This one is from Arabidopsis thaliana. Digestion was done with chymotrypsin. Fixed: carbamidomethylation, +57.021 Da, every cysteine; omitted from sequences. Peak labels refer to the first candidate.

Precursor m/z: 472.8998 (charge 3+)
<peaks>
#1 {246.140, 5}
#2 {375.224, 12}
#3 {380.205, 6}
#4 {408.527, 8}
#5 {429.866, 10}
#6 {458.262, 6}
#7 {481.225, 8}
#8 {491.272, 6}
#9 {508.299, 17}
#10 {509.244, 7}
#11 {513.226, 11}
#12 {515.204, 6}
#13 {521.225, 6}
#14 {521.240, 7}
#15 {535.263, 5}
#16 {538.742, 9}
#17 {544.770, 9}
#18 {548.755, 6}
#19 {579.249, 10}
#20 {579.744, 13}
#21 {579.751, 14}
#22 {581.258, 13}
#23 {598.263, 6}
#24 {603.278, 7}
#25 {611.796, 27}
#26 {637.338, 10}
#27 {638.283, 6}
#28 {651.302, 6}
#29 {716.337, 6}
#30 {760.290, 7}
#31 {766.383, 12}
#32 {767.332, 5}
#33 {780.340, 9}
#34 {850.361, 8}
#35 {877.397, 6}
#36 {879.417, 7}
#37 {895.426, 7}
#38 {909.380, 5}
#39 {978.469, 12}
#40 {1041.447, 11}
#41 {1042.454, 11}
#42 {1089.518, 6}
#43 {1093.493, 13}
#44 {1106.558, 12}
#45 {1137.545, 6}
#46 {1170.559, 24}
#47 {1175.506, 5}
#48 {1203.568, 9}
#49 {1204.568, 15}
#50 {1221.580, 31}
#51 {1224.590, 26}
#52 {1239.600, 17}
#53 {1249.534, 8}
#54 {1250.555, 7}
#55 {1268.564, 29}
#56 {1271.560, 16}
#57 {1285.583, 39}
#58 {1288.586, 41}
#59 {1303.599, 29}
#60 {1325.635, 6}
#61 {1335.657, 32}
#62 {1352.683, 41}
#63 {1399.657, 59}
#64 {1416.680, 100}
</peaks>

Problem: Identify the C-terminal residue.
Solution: Leucine or isoleucine (L/I).

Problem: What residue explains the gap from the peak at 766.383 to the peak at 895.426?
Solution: Difference 129.043, in line with glutamate (E) (residue mass 129.043).

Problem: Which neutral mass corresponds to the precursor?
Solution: It is 1415.678 Da, since (m/z − 1.00728) × 3 gives that value.

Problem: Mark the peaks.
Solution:
y3 375.224
y5 651.302
y6 780.340
y7 909.380
y10 1288.586
b4 508.299
b5 637.338
b6 766.383
b7 895.426
b8 1042.454
b9 1170.559
b10 1285.583
y4-CH4SO 458.262
y10-CH4SO 1224.590
y10-NH3 1271.560
b4-NH3 491.272
b4-NH3²⁺ 246.140
b8-CH4SO 978.469
b8-NH3²⁺ 513.226
b9-CH4SO 1106.558
b10-CH4SO 1221.580
b10-NH3 1268.564
prec 1416.680
int KNH 380.205
int KNHE 509.244

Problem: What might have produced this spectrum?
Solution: KKNHEEEM[Oxidation]KDL (0.99)